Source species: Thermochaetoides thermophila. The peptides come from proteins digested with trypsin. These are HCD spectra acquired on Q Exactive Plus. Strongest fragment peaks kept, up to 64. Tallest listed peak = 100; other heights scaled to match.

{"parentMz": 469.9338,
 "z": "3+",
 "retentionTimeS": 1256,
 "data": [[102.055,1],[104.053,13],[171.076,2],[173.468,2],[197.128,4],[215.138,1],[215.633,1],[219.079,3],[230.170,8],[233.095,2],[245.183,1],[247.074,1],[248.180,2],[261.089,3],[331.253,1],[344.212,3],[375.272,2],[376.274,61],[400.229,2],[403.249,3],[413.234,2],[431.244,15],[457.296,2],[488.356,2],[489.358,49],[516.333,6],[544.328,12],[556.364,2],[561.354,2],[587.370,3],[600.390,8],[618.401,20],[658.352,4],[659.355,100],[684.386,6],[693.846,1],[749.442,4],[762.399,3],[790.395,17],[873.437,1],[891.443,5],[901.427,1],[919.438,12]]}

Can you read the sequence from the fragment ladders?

The precursor appears at m/z 469.9338 with charge 3+; its neutral mass is 1406.780 Da.

Series: y; read from: C-terminus; start: water plus a proton (19.018):
y1 376.274: +357.256 = K(+229.16)
y2 489.358: +113.084 = L/I
y3 618.401: +129.043 = E
y4 749.442: +131.041 = M
What remains between the final y ion and the whole peptide (MH+)? 658.34 = unidentified residues

b-ion ladder, read starting at the N-terminus, from a single proton (1.007):
b ion 344.212: +343.205 = perhaps N, or G + G, after taking off the terminal +229.16
b ion 431.244: +87.032 = S
b ion 544.328: +113.084 = L/I
b ion 659.355: +115.027 = D
b ion 790.395: +131.040 = M
b ion 919.438: +129.043 = E
From the end of the b ladder to the whole peptide (MH+, less water): 470.34 = a mass that would fit K(+229.16) + L/I

Putting the steps together: [343.205]SLDMELK(+229.16). This is not a full sequence. L stands for leucine or isoleucine, which have the same mass.

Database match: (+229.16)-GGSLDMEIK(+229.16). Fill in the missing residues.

343.205: (+229.16)-GG, 343.206 by calculation
Calculated mass 1406.784 Da; observed 1406.780 Da.

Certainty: very strong
Fragment matches:
- immonium E, 102.055
- immonium M, 104.053
- internal-DM-CO, 219.079
- whole tag, 230.170
- internal-ME-CO, 233.095
- y2++, 245.183
- internal-DM, 247.074
- internal-ME, 261.089
- b2+, 344.212
- y1+, 376.274
- a3+, 403.249
- b3-H2O+, 413.234
- b3+, 431.244
- y2+, 489.358
- a4+, 516.333
- b4+, 544.328
- y3-H2O+, 600.390
- y3+, 618.401
- b5+, 659.355
- y4+, 749.442
- a6+, 762.399
- b6+, 790.395
- a7+, 891.443
- b7-H2O+, 901.427
- b7+, 919.438